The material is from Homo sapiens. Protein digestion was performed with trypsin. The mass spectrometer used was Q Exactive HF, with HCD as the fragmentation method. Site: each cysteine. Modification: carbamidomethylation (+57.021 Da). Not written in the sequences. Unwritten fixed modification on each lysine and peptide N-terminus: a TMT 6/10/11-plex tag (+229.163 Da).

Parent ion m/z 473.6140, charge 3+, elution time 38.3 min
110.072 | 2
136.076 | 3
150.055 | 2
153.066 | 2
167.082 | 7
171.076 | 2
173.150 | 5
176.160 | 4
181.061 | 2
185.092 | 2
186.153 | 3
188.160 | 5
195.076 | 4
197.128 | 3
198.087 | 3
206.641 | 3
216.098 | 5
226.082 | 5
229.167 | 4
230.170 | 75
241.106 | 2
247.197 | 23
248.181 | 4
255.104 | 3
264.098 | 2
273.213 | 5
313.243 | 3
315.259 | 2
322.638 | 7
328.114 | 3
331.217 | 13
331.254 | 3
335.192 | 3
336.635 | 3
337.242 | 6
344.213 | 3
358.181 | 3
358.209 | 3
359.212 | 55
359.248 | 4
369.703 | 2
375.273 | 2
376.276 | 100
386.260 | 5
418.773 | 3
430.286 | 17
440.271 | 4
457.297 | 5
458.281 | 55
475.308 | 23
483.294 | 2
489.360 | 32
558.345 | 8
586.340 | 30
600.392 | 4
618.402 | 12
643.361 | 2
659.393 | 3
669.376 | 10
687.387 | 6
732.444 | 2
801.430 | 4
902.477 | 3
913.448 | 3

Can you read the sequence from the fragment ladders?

The neutral mass calculated from the precursor m/z 473.6140 and charge 3+ is 1417.820 Da.

The y ions, taken from the C-terminus, build up from water plus a proton (19.018):
y1 376.276: +357.258 = K(+229.16)
y2 489.360: +113.084 = L/I
y3 618.402: +129.042 = E
y4 732.444: +114.042 = N
Interval from the last y ion to the full peptide (MH+): 686.38 = an unassigned stretch

b ladder as read from the N-terminus, with a proton (1.007) as the base:
b1 359.212: +358.205 = E with the terminal +229.16
b2 458.281: +99.069 = V
b3 586.340: +128.059 = Q
b4 687.387: +101.047 = T
b5 801.430: +114.043 = N
Beyond the last b ion, up to the whole peptide (MH+, less water): 599.39 = an unassigned stretch

The peptide in the match is EVQTNELK, at 1417.818 Da by calculation. Telling L from I takes more than these masses.

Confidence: very strong, 99%
Ion assignments: 198.087 = int TN-18; 216.098 = int TN; 230.170 = cleaved tag; 331.217 = a1; 358.209 = y4-17^2; 359.212 = b1; 359.248 = y1-17; 376.276 = y1; 430.286 = a2; 440.271 = b2-18; 458.281 = b2; 489.360 = y2; 558.345 = a3; 586.340 = b3; 600.392 = y3-18; 618.402 = y3; 659.393 = a4; 669.376 = b4-18; 687.387 = b4; 732.444 = y4; 801.430 = b5; 913.448 = b6-17